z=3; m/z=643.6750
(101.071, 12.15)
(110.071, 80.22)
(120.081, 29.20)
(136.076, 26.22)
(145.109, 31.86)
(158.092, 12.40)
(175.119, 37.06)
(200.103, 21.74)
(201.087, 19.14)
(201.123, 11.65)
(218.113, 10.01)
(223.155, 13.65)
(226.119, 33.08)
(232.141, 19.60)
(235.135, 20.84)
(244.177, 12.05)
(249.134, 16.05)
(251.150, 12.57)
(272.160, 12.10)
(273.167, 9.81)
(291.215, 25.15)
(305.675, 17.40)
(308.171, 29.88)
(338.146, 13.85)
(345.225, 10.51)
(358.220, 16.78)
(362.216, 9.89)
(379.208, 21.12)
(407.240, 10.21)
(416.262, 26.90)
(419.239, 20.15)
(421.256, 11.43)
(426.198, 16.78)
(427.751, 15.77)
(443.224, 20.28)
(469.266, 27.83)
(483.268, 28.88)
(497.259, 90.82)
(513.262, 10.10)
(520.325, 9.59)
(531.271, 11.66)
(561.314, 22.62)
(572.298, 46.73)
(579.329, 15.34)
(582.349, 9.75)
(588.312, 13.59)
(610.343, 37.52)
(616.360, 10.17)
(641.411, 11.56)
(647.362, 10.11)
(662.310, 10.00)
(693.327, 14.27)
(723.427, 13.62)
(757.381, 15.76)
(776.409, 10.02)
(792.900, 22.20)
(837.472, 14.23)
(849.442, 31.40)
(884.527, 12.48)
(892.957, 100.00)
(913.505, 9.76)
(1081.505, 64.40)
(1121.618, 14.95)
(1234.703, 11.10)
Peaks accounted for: y1 at 175.119 | y3 at 379.208 | y6 at 693.327 | y9 at 1081.505 | y12(2+) at 757.381 | y13(2+) at 792.900 | b1 at 232.141 | b2 at 345.225 | b3 at 416.262 | b4 at 579.329 | b10(2+) at 647.362 | b13(2+) at 849.442 | y1-NH3 at 158.092 | b4-H2O at 561.314 | imm. Q at 101.071 | imm. F at 120.081 | imm. Y at 136.076 | intact tag at 145.109
Sequence: (itraq4)-SLAYLRPYQGQEFGR (99%)
Mods: an iTRAQ 4-plex tag on the N-terminus; Molecular formula: C85[13C]3H133N24[15N]O24; Monoisotopic mass: 1928.0026 Da; Intensity explained: 30%; Bonds covered: 10 of 14; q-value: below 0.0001; Protein match: Neuroblastoma amplified sequence (Nbas, E9Q411); Neutral mass: 1928.003 Da

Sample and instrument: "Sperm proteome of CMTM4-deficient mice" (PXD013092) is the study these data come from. The sample is from Mus musculus. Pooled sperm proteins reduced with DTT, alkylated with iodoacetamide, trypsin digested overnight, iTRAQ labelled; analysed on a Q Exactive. Experimental condition: material: sperm; itraq mix: Cmtm4 knockout and wild type. Protein digestion was performed with trypsin. For these measurements the instrument was Q Exactive.